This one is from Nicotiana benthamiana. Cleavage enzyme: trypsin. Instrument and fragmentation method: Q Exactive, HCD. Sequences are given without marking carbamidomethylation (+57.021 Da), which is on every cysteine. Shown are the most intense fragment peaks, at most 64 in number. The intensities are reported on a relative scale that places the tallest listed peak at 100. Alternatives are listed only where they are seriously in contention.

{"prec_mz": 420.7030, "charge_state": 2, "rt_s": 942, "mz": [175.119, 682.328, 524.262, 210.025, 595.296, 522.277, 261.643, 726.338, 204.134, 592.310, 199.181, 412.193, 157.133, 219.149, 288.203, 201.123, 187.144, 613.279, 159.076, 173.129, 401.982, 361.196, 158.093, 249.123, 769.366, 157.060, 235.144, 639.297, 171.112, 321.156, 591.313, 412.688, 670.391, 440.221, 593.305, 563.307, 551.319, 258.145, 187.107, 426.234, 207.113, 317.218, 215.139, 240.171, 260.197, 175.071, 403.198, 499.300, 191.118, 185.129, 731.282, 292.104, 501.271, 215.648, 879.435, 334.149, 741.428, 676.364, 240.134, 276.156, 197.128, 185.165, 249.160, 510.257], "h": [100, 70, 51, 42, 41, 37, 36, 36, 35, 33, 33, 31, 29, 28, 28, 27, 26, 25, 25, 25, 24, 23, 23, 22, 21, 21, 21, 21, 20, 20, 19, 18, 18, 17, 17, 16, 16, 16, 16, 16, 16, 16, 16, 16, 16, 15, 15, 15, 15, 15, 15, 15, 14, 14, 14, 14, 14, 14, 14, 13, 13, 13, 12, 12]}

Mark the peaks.
y1 (175.12), y2 (361.20), y3 (524.26), y4 (595.30), y5 (682.33), y6 (769.37), b2 (159.08), y1-NH3 (158.09), precursor-NH3(2+) (412.19)

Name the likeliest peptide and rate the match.
1) ASSAYWR [very high, 99%]

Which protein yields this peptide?
threonine--tRNA ligase (LOC104241330, A0A1U7Y6Y6, Nicotiana sylvestris), residues 290 to 296 (shared; other genes: 3).